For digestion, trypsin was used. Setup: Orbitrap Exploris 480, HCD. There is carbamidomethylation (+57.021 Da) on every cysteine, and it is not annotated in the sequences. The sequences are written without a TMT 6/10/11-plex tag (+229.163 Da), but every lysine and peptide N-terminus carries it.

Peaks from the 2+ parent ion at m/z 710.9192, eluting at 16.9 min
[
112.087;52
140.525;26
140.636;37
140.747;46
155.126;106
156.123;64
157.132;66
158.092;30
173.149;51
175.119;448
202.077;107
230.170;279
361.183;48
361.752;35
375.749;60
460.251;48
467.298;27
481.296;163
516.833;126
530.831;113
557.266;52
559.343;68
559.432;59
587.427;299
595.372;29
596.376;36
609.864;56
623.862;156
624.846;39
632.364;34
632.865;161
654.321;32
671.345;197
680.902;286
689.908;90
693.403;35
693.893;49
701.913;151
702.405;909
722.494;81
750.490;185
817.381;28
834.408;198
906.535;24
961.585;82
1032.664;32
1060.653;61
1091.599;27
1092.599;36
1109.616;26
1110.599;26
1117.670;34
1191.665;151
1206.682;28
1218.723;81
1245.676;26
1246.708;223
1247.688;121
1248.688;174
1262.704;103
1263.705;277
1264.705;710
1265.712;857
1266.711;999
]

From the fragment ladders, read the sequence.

The precursor's neutral mass is 1419.824 Da, given m/z 710.9192 and charge 2+.

y series, reading in from the C-terminus, initial value water plus a proton (19.018):
y1 175.119: +156.101 = R
y ion 361.183: +186.064 = a gap that fits W, or A + D, or E + G (order open)
y ion 460.251: +99.068 = V
y ion 671.345: +211.094 = a gap that fits N + P (order open)
y ion 834.408: +163.063 = Y
Gap between the last y ion and the whole peptide (MH+): 586.42 = K(+229.16) with the terminal +229.16

b series, read from the N-terminus, starting from a proton (1.007):
b1 587.427: +586.420 = K(+229.16) with the terminal +229.16
b2 750.490: +163.063 = Y
b4 961.585: +211.095 = a gap that fits N + P (order open)
b5 1060.653: +99.068 = V
b6 1117.670: +57.017 = G
b7 1246.708: +129.038 = E
From the final b ion to the whole peptide (MH+ minus water): 156.11 = R

From these steps alone: KY<gap 211.095>VGER.

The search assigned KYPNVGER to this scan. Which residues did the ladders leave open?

- PN: calculated 211.096, observed 211.095
Whole peptide: calculated 1419.824 Da, measured 1419.824.

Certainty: very strong
Fragment ions:
y1	175.119
y3	361.183
y4	460.251
y6	671.345
y7	834.408
b1	587.427
b2	750.490
b4	961.585
b4++	481.296
b5	1060.653
b5++	530.831
b6	1117.670
b6++	559.343
b7	1246.708
b7++	623.862
y1-NH3	158.092
y5-NH3	557.266
y6-NH3	654.321
y7-NH3	817.381
a1	559.432
a2	722.494
a5	1032.664
a7	1218.723
precursor-H2O++	701.913
precursor-NH3++	702.405
imm. R-NH3	112.087
tag ion	230.170